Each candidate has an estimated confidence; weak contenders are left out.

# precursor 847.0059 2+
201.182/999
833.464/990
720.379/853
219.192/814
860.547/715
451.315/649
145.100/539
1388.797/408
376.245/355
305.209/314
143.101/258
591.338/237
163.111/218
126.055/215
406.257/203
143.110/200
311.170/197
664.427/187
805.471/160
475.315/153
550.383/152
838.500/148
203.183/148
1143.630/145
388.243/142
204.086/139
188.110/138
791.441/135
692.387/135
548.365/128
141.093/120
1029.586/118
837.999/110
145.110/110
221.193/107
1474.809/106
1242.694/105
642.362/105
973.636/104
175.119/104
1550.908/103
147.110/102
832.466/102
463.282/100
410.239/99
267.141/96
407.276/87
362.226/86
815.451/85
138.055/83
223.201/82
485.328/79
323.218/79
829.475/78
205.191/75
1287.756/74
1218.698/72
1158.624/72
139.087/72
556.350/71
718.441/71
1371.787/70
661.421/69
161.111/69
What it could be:
1. [iTRAQ8plex]-TGQEIPVNVK[iTRAQ8plex] | 99%
Modifications: an iTRAQ 8-plex tag on the N-terminus and an iTRAQ 8-plex tag on K10
Mass error: -3.5 ppm
Backbone bonds with an ion: 8 of 9
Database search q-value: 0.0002
Order not fixed by the main ion series: P6-V7
Annotation: 833.464 b5, 720.379 b4, 860.547 y5, 451.315 y1, 305.209 intact tag, 591.338 b3, 406.257 b1, 311.170 internal-PVN, 664.427 y3, 805.471 a5, 550.383 y2, 838.500 prec-NH3²⁺, 1143.630 b8, 692.387 a4, 1029.586 b7, 837.999 prec-H2O²⁺, 1242.694 b9, 973.636 y6, 463.282 b2, 410.239 internal-PVNV, 815.451 b5-H2O, 1287.756 y9

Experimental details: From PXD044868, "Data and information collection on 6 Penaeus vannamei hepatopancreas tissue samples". Taxon: Penaeus vannamei. Sample details: material: hepatopancreas; treatment: white spot syndrome virus infection; time: 12 h post infection. Proteins were cut into peptides with trypsin. Measured on Q Exactive HF.